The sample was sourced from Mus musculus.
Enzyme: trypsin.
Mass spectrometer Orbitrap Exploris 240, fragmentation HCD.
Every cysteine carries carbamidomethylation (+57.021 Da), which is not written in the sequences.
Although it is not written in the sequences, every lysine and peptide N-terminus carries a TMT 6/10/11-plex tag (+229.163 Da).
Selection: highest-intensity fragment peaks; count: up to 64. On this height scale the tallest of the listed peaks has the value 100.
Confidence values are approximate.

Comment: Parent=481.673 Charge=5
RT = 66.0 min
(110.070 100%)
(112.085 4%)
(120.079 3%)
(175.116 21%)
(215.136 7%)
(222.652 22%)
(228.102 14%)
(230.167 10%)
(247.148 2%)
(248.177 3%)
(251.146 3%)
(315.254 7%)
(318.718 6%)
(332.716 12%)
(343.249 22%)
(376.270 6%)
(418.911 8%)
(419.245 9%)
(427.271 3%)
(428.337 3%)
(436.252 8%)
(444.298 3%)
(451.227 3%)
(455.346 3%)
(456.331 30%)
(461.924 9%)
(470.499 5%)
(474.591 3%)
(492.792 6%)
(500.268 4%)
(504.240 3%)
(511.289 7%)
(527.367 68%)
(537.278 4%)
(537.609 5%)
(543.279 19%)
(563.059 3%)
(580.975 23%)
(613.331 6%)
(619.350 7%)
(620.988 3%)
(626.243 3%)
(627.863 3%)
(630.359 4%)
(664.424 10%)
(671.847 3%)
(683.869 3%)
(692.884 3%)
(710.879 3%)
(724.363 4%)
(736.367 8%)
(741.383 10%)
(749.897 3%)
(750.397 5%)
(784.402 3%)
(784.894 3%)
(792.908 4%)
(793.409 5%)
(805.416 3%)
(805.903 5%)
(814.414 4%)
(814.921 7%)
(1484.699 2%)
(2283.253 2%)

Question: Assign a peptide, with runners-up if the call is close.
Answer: ILAHLEDENRILQGELRR, near certain, 99%

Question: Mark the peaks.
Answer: 175.116 is y1 | 444.298 is y3 | 222.652 is y3^2 | 630.359 is y5 | 436.252 is y7^2 | 492.792 is y8^2 | 627.863 is y10^2 | 418.911 is y10^3 | 461.924 is y11^3 | 749.897 is y12^2 | 500.268 is y12^3 | 814.414 is y13^2 | 543.279 is y13^3 | 580.975 is y14^3 | 343.249 is b1 | 456.331 is b2 | 527.367 is b3 | 664.424 is b4 | 332.716 is b4^2 | 511.289 is b7^2 | 710.879 is b10^2 | 427.271 is y3-NH3 | 613.331 is y5-NH3 | 619.350 is y10-NH3^2 | 683.869 is y11-NH3^2 | 741.383 is y12-NH3^2 | 805.416 is y13-H2O^2 | 805.903 is y13-NH3^2 | 315.254 is a1 | 428.337 is a2 | 251.146 is internal HL | 110.070 is imm(H) | 112.085 is imm(R-NH3) | 230.167 is cleaved tag | 419.245 is y10^3 13C | 750.397 is y12^2 13C | 814.921 is y13^2 13C